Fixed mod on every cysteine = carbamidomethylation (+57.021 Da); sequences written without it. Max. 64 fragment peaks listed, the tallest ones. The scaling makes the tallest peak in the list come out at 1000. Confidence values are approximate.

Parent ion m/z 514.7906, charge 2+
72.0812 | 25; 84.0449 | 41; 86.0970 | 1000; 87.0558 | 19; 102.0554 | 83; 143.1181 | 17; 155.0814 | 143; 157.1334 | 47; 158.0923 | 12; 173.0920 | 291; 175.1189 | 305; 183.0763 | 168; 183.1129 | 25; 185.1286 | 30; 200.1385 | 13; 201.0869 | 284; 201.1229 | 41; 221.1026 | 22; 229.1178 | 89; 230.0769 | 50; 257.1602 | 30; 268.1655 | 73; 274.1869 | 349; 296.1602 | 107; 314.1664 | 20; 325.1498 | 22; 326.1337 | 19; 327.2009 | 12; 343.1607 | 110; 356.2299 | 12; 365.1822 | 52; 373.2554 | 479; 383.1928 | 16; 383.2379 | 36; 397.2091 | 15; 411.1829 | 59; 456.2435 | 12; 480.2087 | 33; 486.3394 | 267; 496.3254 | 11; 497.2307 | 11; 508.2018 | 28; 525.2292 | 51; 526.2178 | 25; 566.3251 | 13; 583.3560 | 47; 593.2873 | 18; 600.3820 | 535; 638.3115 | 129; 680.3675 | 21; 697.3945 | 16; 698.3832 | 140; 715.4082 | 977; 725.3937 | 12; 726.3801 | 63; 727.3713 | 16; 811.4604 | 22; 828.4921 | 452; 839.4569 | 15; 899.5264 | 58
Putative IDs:
  EALDNLVVR 0.99
Formula: C44H77N13O15
Calculated mass: 1027.5662 Da
Precursor mass error: +0.4 ppm
Explained intensity: 90%
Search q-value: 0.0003
Taxon: Pseudomonas aeruginosa
Neutral mass: 1027.567 Da
Marked peaks: 175.1189 y1; 274.1869 y2; 373.2554 y3; 486.3394 y4; 600.3820 y5; 715.4082 y6; 828.4921 y7; 899.5264 y8; 201.0869 b2; 158.0923 y1-NH3; 257.1602 y2-NH3; 356.2299 y3-NH3; 583.3560 y5-NH3; 697.3945 y6-H2O; 698.3832 y6-NH3; 811.4604 y7-NH3; 183.0763 b2-H2O; 296.1602 b3-H2O; 411.1829 b4-H2O; 525.2292 b5-H2O; 526.2178 b5-NH3; 638.3115 b6-H2O; 102.0554 a1; 173.0920 a2; 157.1334 internal AL-CO; 185.1286 internal AL; 201.1229 internal LD-CO; 229.1178 internal LD; 230.0769 internal DN; 327.2009 internal NLV; 343.1607 internal LDN; 456.2435 internal LDNL; 72.0812 imm. V; 84.0449 imm. E-H2O; 86.0970 imm. L/I; 87.0558 imm. N

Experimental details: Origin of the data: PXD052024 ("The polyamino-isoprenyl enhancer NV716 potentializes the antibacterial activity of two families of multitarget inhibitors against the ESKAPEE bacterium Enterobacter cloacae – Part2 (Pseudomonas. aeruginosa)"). The sample was obtained from Pseudomonas aeruginosa BWHPSA046. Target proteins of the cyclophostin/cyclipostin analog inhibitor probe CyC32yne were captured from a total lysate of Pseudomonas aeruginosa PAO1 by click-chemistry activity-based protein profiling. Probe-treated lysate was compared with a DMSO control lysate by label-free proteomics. Sample details: strain: PAO1; material: total cell lysate; extract: streptavidin enrichment of desthiobiotin-clicked proteins. The sample was digested using trypsin. Spectrometer: Q Exactive Plus. Processing: isotope clusters collapsed and converted to charge 1; other peaks left as measured.